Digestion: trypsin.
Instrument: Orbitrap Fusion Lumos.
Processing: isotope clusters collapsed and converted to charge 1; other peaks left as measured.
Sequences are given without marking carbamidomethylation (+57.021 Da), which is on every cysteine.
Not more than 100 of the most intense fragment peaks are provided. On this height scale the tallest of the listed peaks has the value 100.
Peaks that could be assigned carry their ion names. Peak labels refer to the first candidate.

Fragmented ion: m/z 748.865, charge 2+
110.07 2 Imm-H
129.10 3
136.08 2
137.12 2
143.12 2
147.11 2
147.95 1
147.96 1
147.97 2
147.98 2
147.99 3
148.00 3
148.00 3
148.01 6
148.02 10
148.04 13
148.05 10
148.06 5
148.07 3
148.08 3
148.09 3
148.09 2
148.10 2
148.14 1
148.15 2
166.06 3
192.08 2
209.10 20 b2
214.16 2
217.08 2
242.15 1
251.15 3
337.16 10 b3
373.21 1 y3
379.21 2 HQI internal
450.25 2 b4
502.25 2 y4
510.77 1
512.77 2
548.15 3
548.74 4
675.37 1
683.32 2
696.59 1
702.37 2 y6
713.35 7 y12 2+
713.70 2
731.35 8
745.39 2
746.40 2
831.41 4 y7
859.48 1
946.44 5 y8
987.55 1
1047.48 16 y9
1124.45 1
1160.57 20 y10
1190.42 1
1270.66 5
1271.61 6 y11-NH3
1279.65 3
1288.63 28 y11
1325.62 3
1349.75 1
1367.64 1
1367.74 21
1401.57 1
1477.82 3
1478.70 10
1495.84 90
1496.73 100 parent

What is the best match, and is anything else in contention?
AHQITDESLESTR(+10.01)
Estimated confidence: firm

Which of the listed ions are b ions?
b2, b3 and b4.